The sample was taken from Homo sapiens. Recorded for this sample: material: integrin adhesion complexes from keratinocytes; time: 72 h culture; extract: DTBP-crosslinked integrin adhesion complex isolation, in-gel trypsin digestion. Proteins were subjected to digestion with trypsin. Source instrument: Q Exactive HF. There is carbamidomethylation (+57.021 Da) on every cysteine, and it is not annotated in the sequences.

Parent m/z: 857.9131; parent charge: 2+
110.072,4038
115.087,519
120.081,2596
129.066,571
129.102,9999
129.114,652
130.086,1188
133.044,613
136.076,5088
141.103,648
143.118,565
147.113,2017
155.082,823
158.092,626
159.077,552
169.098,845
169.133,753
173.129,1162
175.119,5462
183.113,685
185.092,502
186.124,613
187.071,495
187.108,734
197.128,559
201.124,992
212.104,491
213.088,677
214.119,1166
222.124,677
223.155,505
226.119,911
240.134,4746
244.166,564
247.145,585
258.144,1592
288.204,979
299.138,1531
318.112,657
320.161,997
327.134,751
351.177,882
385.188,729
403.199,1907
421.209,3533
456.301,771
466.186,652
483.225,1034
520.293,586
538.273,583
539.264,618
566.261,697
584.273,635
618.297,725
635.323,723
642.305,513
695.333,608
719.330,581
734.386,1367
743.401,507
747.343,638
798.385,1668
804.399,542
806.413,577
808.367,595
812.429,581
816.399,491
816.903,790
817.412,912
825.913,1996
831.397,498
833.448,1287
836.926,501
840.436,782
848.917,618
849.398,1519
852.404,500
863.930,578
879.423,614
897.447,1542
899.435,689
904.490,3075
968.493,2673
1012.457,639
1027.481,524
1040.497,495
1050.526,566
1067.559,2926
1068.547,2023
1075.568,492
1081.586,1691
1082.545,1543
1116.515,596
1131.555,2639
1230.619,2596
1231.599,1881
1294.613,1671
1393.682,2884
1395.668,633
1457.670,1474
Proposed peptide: EKYYYAVYDM(+15.99)VVR - secure
Modified residues: oxidation on M10 | Chemical formula: C80H115N17O23S | Theoretical neutral mass: 1713.8072 Da | Precursor mass error: +2.6 ppm | Intensity explained: 46% | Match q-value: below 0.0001 | Protein: Laminin subunit beta-1 (LAMB1, P07942) | Observed mass: 1713.812 Da
Fragment assignments: 175.119 is y1+, 520.293 is y4+, 635.323 is y5+, 798.385 is y6+, 897.447 is y7+, 968.493 is y8+, 1131.555 is y9+, 1294.613 is y10+, 1457.670 is y11+, 258.144 is b2+, 421.209 is b3+, 584.273 is b4+, 747.343 is b5+, 158.092 is y1-NH3+, 618.297 is y5-NH3+, 734.386 is y6-CH4SO+, 833.448 is y7-CH4SO+, 904.490 is y8-CH4SO+, 1067.559 is y9-CH4SO+, 1230.619 is y10-CH4SO+, 1393.682 is y11-CH4SO+, 240.134 is b2-H2O+, 403.199 is b3-H2O+, 566.261 is b4-H2O+, 899.435 is b7-H2O+, 825.913 is parent-CH4SO++, 848.917 is parent-H2O++, 849.398 is parent-NH3++, 129.114 is immonium R, 136.076 is immonium Y